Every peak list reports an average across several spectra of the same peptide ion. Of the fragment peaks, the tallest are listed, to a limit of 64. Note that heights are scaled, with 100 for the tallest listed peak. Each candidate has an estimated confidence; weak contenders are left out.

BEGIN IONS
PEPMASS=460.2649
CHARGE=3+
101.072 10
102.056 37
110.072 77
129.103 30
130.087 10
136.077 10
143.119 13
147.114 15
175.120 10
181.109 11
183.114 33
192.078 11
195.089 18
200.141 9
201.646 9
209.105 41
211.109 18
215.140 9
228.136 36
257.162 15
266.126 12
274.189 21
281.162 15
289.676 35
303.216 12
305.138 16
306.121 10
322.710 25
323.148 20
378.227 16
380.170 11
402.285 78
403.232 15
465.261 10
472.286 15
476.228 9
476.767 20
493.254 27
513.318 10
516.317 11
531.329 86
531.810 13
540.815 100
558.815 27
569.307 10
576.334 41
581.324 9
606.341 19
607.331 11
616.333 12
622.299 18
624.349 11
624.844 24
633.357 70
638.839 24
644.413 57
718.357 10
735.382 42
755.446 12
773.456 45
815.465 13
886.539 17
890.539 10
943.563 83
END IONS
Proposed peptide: LNAHGIELEVRK - secure, 99%
Molecular formula: C60H103N19O18 | Monoisotopic mass: 1377.7728 Da | Intensity explained: 77% | Residues whose order the peaks leave open: none
Ions assigned: 102.056 imm E; 110.072 imm H; 129.103 y1-H2O; 130.087 y1-NH3; 147.114 y1; 181.109 int. AH-CO; 195.089 int. HG; 200.141 a2; 201.646 y3++; 209.105 int. AH; 211.109 b2-NH3; 228.136 b2; 257.162 y4-H2O++; 266.126 int. AHG; 281.162 b3-H2O; 303.216 y2; 322.710 y5++; 323.148 int. NAH; 378.227 y6-H2O++; 380.170 int. NAHG; 402.285 y3; 465.261 a5; 472.286 y8++; 476.228 b5-NH3; 493.254 b5; 513.318 y4-H2O; 531.329 y4; 531.810 y9-H2O++; 540.815 y9++; 576.334 y10++; 606.341 b6; 624.349 y11-H2O++; 624.844 y11-NH3++; 633.357 y11++; 644.413 y5; 718.357 b7-NH3; 735.382 b7; 755.446 y6-H2O; 773.456 y6; 886.539 y7; 943.563 y8

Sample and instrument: Biological source: Escherichia coli. Acquired with HCD fragmentation.